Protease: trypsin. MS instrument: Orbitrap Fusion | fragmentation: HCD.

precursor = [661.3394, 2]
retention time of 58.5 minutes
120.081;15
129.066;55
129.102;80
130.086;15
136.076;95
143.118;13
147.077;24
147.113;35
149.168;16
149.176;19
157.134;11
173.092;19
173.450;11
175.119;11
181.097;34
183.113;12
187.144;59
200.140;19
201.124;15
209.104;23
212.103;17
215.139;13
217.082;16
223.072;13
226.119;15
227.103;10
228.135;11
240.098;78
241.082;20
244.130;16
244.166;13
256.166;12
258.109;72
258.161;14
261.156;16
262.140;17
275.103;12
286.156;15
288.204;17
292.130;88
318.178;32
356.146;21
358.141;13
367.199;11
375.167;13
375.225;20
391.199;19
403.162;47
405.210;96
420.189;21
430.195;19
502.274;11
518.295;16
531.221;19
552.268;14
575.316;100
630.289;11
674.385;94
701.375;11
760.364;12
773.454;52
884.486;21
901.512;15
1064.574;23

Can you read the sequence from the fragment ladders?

For the precursor at m/z 661.3394 in charge state 2+, the neutral mass is 1320.664 Da.

y series, read from the C-terminus, starting from water plus a proton (19.018):
y1 147.113: +128.095 = K
y2 261.156: +114.043 = N
y3 318.178: +57.022 = G
y4 405.210: +87.032 = S
y5 518.295: +113.085 = L/I
y6 575.316: +57.021 = G
y7 674.385: +99.069 = V
y8 773.454: +99.069 = V
y9 901.512: +128.058 = Q
y10 1064.574: +163.062 = Y
From the last y ion to the whole peptide (MH+): 257.10 = tentatively A + W, or C(+57.02) + P, or E + Q, order unknown

Result: <gap 257.10>YQVVGLSGNK, incomplete where a mass is shown. Read L as L or I.

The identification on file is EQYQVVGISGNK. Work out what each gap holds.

Gap 257.10 -> EQ (257.101)
Calculated mass 1320.667 Da; observed 1320.664 Da.

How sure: near certain, 99%
Annotated peaks: 129.10 (y1-H2O) | 130.09 (y1-NH3) | 136.08 (immonium Y) | 147.11 (y1) | 183.11 (internal-IS-H2O) | 200.14 (internal-QV-CO) | 201.12 (internal-IS) | 228.14 (internal-QV) | 240.10 (b2-H2O) | 241.08 (b2-NH3) | 244.13 (y2-NH3) | 256.17 (internal-VVG) | 258.11 (b2) | 261.16 (y2) | 292.13 (internal-QY) | 318.18 (y3) | 391.20 (internal-YQV) | 403.16 (b3-H2O) | 405.21 (y4) | 420.19 (internal-QYQ) | 518.30 (y5) | 531.22 (b4-H2O) | 575.32 (y6) | 630.29 (b5-H2O) | 674.39 (y7) | 773.45 (y8) | 884.49 (y9-NH3) | 901.51 (y9) | 1064.57 (y10)